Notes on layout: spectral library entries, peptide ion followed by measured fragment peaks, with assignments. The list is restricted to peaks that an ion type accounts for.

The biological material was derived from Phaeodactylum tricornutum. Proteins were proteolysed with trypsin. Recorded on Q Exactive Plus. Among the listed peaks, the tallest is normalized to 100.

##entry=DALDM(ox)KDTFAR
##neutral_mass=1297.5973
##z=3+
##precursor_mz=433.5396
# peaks
112.086 9 R-NH3 immonium
120.080 59 F immonium
158.092 16 y(1)-NH3
159.076 100 a(2)
175.118 63 y(1)
187.070 33 b(2)
246.155 13 y(2)
369.198 10 y(6)(2+)
393.223 14 y(3)
410.717 25 y(7)-CH4SO(2+)
442.716 26 y(7)(2+)
491.222 5 y(8)-H2O(2+)
494.270 30 y(4)
524.775 14 y(9)-CH4SO(2+)
556.770 7 y(9)(2+)
591.286 3 y(5)-H2O
592.274 6 y(5)-NH3
609.295 76 y(5)
737.389 19 y(6)
820.422 6 y(7)-CH4SO
Confidence: very high, 99%

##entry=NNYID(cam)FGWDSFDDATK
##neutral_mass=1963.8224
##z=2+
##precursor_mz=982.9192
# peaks
136.075 58 Y immonium
147.112 10 y(1)
159.091 10 W immonium
212.066 26 b(2)-NH3
229.093 100 b(2)
230.150 3 y(2)-H2O
248.160 9 y(2)
249.159 10 internal YI-CO
277.152 3 internal YI
286.139 9 internal ID(cam)
292.129 11 internal D(cam)F-CO
319.197 10 y(3)
320.123 7 internal D(cam)F
364.161 10 a(3)
374.143 6 b(3)-H2O
375.129 19 b(3)-NH3
377.145 9 internal D(cam)FG
391.197 3 internal NYI
392.155 91 b(3)
434.224 18 y(4)
449.201 9 internal YID(cam)
505.240 3 b(4)
549.251 12 y(5)
783.349 35 y(7)
898.375 24 y(8)
1084.448 12 y(9)
1141.478 50 y(10)
1288.543 29 y(11)
1442.589 3 y(12)-H2O
1460.591 43 y(12)
1573.686 20 y(13)
Confidence: high, 90%

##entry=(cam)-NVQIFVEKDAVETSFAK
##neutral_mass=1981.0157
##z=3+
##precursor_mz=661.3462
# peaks
144.076 35 a(1)
147.112 61 y(1)
172.071 32 b(1)
183.112 13 y(3)(2+)
201.122 37 y(2)-NH3
218.149 22 y(2)
243.145 100 a(2)
254.113 13 b(2)-NH3
271.138 33 b(2)
365.218 14 y(3)
399.196 12 b(3)
548.284 12 y(10)(2+)
553.298 17 y(5)
682.339 32 y(6)
735.872 28 y(13)(2+)
792.420 14 y(14)(2+)
847.437 12 y(15)-H2O(2+)
847.933 23 y(15)-NH3(2+)
852.444 22 y(8)
967.468 39 y(9)
1095.561 19 y(10)
1224.604 24 y(11)
Confidence: high, 90%